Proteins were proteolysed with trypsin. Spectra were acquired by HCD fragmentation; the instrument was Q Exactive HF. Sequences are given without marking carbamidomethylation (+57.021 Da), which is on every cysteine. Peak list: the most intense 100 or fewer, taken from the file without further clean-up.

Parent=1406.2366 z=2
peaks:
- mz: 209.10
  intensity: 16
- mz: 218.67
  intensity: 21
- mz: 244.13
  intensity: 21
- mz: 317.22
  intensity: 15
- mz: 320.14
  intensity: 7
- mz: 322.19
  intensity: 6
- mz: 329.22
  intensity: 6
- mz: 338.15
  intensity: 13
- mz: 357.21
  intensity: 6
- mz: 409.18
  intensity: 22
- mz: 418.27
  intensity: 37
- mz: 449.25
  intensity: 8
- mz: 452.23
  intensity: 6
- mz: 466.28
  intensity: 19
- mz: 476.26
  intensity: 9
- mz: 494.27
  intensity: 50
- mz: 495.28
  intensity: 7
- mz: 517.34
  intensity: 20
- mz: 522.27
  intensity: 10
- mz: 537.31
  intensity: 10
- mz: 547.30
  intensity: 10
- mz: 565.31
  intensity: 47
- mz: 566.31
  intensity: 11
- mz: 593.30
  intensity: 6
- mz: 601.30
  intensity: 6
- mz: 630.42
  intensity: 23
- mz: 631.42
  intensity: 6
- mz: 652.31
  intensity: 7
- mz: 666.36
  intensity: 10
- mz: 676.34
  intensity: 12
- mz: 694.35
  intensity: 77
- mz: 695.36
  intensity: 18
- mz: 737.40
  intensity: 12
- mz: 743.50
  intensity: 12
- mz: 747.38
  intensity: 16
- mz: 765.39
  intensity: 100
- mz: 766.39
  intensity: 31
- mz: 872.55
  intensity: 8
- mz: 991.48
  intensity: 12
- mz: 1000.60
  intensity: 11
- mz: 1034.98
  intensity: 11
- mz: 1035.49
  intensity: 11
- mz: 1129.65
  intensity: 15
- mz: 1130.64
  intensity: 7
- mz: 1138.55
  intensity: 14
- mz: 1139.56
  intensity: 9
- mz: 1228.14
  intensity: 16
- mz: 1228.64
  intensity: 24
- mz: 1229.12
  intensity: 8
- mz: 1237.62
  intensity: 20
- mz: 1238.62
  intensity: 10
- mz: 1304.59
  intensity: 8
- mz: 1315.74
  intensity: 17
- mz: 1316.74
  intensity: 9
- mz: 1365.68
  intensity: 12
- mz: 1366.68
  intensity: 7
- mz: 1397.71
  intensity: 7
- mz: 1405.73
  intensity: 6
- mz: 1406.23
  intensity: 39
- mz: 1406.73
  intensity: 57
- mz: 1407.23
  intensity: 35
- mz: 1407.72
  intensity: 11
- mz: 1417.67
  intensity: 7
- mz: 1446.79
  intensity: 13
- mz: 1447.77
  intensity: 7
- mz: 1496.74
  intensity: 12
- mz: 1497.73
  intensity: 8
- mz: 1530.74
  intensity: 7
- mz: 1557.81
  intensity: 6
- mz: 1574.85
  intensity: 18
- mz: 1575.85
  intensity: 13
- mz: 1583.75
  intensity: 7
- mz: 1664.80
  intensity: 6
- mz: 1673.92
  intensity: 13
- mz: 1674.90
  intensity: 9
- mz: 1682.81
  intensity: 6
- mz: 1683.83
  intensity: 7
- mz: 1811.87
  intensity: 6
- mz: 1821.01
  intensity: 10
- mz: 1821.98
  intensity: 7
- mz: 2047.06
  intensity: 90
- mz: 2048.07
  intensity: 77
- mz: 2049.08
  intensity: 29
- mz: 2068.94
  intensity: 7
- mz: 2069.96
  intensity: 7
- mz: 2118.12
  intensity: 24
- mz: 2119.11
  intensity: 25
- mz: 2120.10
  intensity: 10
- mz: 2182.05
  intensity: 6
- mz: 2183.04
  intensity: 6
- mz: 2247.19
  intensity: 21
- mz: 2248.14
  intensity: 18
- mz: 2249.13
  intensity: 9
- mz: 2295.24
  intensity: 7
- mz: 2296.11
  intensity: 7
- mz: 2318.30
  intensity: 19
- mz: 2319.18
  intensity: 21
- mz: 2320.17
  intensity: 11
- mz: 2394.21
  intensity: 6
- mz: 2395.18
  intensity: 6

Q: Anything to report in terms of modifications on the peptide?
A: No modifications to list.

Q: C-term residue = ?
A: Lysine (K).

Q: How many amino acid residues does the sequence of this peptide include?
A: It contains 26 residues.

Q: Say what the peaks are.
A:
317.22	y3+
418.27	y4+
517.34	y5+
630.42	y6+
743.50	y7+
872.55	y8+
1000.60	y9+
1129.65	y10+
1315.74	y12+
1446.79	y13+
1574.85	y14+
1673.92	y15+
2047.06	y18+
2118.12	y19+
2247.19	y20+
1228.14	y22++
244.13	b3+
357.21	b4+
494.27	b5+
565.31	b6+
694.35	b7+
765.39	b8+
991.48	b10+
1138.55	b11+
1237.62	b12+
1365.68	b13+
1496.74	b14+
1583.75	b15+
1682.81	b16+
1811.87	b17+
2068.94	b19+
1034.98	b19++
2182.05	b20+
2394.21	b22+
1557.81	y14-NH3+
476.26	b5-H2O+
547.30	b6-H2O+
676.34	b7-H2O+
747.38	b8-H2O+
1664.80	b16-H2O+
329.22	a4+
466.28	a5+
537.31	a6+
666.36	a7+
737.40	a8+
1406.23	precursor++
209.10	HA internal
320.14	HAE-H2O internal
322.19	AIH internal
338.15	HAE internal
409.18	HAEA internal
601.30	PEFVQ internal
495.28	b5+ 13C
566.31	b6+ 13C
631.42	y6+ 13C
695.36	b7+ 13C
766.39	b8+ 13C
1035.49	b19++ 13C
1139.56	b11+ 13C
1228.64	y22++ 13C
1238.62	b12+ 13C
1316.74	y12+ 13C
1366.68	b13+ 13C
1406.73	precursor++ 13C
1407.23	precursor++ 13C2
1407.72	precursor++ 13C3
1497.73	b14+ 13C
1575.85	y14+ 13C
1674.90	y15+ 13C
2048.07	y18+ 13C
2049.08	y18+ 13C2
2069.96	b19+ 13C
2119.11	y19+ 13C
2183.04	b20+ 13C

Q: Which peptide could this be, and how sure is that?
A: TAAIHAEAPEFVQMSVEQEILVTGIK [0.99]

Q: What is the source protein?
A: ATP synthase subunit beta, mitochondrial (ATPsynbeta, Q05825), residues 140 to 165.

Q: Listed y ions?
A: y3, y4, y5, y6, y7, y8, y9, y10, y12, y13, y14, y15, y18, y19, y20 and y22.